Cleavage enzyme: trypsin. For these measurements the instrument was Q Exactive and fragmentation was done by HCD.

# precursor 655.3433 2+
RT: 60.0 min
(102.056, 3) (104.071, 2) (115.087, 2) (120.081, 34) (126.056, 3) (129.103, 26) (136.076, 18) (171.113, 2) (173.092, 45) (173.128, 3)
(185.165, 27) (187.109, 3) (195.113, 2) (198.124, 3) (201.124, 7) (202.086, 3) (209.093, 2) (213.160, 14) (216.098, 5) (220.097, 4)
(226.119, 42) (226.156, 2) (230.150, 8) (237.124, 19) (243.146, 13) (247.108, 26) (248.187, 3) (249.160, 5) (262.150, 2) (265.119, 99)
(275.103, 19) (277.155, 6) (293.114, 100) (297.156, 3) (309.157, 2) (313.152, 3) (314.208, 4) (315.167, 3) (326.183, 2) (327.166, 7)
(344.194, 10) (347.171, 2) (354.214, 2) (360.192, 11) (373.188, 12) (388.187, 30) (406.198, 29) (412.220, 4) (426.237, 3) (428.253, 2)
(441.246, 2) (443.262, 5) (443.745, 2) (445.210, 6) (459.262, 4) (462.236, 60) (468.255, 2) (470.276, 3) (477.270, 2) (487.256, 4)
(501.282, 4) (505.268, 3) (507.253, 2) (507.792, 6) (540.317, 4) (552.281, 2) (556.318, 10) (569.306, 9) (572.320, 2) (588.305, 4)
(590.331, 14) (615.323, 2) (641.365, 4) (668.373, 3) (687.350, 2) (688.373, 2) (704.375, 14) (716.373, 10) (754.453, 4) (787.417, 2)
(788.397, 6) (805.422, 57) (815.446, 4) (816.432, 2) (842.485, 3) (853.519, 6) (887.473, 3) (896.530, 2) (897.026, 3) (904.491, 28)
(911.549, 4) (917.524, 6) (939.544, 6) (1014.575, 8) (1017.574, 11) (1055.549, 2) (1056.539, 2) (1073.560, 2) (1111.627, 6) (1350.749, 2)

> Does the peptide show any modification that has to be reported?
No modification to report.

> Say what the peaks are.
- y2 +FA, 237.124
- y4 +PQ, 462.236
- y5 +K, 590.331
- y6 +N, 704.375
- y7 +T, 805.422
- y8 +V, 904.491
- y9 +L, 1017.574
- b2 +EY, 293.114
- b3 +L, 406.198
- b4 +V, 505.268
- b9, 1073.560
- y3-H2O, 347.171
- y4-NH3, 445.210
- y6-NH3, 687.350
- y7-H2O, 787.417
- y7-NH3, 788.397
- y8-H2O²⁺, 443.745
- b2-H2O, 275.103
- b3-H2O, 388.187
- b4-H2O, 487.256
- b5-H2O, 588.305
- b9-H2O, 1055.549
- b9-NH3, 1056.539
- a1, 102.056
- a2, 265.119
- a4, 477.270
- internal VT-CO, 173.128
- internal LV-CO, 185.165
- internal PQ-CO, 198.124
- internal VT, 201.124
- internal LV, 213.160
- internal TN, 216.098
- internal PQ, 226.119
- internal KP, 226.156
- internal NK, 243.146
- internal YL-CO, 249.160
- internal YL, 277.155
- internal VTN-H2O, 297.156
- internal LVT, 314.208
- internal VTN, 315.167
- internal TNK-H2O, 326.183
- internal TNK, 344.194
- internal KPQ, 354.214
- internal PQF, 373.188
- internal LVTN, 428.253
- internal TNKP, 441.246
- internal VTNK, 443.262
- internal NKPQ, 468.255
- internal KPQF, 501.282
- imm F, 120.081
- imm Y, 136.076

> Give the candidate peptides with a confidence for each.
EYLVTNKPQFA, probability 99%

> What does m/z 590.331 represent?
m/z 590.331: y5, the last 5 residues (KPQFA), charge 1+.

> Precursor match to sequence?
The calculated m/z equals 655.3430; accordingly, the error equals +0.5 ppm.